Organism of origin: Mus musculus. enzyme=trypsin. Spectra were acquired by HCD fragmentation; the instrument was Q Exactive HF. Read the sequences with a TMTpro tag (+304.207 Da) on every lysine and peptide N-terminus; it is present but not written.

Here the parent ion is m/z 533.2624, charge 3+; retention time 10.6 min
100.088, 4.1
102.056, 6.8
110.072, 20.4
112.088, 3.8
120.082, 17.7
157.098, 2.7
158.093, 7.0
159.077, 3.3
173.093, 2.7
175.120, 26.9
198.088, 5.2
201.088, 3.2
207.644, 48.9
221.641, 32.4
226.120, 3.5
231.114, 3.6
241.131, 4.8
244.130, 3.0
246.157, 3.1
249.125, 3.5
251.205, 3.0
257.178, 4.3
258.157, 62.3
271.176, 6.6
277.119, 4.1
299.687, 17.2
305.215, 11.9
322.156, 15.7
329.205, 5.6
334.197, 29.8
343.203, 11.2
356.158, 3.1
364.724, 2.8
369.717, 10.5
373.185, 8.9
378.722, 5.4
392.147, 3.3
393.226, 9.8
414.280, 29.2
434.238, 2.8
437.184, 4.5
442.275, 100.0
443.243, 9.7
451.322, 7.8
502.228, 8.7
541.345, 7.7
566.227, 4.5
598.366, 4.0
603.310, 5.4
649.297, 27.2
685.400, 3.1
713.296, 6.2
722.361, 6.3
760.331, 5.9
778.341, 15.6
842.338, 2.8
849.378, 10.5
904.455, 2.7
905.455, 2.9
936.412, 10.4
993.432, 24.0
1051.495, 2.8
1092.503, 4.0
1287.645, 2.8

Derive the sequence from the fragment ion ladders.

Neutral precursor mass: 1596.765 Da, from m/z 533.2624 at charge 3+.

The y-ion series, read from the C-terminus, with a start of 19.018 (water plus a proton):
y1 175.120: +156.102 = R
y2 322.156: +147.036 = M(+15.99)
y3 437.184: +115.028 = D
y4 566.227: +129.043 = E
y5 713.296: +147.069 = F
y6 842.338: +129.042 = E
Mass difference, last y ion to MH+: 755.43 = unidentified residues

With a proton (1.007) as the starting point, the b ladder from the N-terminus reads:
b1 442.275: +441.268 = H with the terminal +304.21
b2 541.345: +99.070 = V
b3 598.366: +57.021 = G
b4 685.400: +87.034 = S

Joining the ladders at b 685.400 and y 842.338: 71.04 = A

Peptide: HVGSAEFEDM(+15.99)R | calculated mass: 1596.753 Da.

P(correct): 99%
Assigned peaks: 442.275 b_1 | 258.157 y_2-CH4SO | 221.641 b_1++ | 334.197 b_4-H2O++ | 414.280 a_1 | 649.297 y_5-CH4SO | 175.120 y_1 | 993.432 y_9-CH4SO | 110.072 imm(H) | 120.082 imm(F) | 299.687 b_3++ | 322.156 y_2 | 778.341 y_6-CH4SO | 305.215 intact tag | 343.203 b_4++ | 369.717 b_5-H2O++ | 849.378 y_7-CH4SO | 936.412 y_8-CH4SO | 443.243 b_6++ | 373.185 y_3-CH4SO | 502.228 y_4-CH4SO | 541.345 b_2 | 158.093 y_1-NH3 | 102.056 imm(E) | 271.176 b_2++ | 713.296 y_5 | 378.722 b_5++ | 566.227 y_4 | 437.184 y_3 | 277.119 internal EF | 1092.503 y_10-CH4SO | 598.366 b_3 | 112.088 imm(R-NH3) | 226.120 internal VGS-H2O | 249.125 internal EF-CO | 392.147 internal FED | 159.077 internal SA | 201.088 internal AE | 685.400 b_4 | 244.130 internal VGS | 434.238 b_6-H2O++ | 842.338 y_6 | 173.093 internal AE-CO | 157.098 internal VG